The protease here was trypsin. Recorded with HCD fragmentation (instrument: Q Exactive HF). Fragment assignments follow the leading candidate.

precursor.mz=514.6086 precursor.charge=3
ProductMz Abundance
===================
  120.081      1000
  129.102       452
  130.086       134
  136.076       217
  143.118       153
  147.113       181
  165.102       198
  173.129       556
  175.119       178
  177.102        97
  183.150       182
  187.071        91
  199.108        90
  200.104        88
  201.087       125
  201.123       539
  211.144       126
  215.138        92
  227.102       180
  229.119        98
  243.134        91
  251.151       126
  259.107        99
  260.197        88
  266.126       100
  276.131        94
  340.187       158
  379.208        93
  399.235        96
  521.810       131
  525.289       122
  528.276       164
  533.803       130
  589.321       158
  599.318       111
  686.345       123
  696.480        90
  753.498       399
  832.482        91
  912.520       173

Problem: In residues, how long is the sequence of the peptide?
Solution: 13 residues long.

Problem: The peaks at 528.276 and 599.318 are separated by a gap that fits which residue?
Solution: The interval measures 71.042 and matches alanine (A), residue mass 71.037.

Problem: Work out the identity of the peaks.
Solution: {"120.08": "imm(F)", "200.10": "y2-H2O+", "201.09": "y2-NH3+", "379.21": "int LHQ", "399.24": "b3+", "525.29": "b9++", "528.28": "b4+", "589.32": "b10++", "599.32": "b5+", "686.35": "b6+", "912.52": "b8+"}

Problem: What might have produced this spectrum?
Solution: RLEEASLLHQFQA - 99%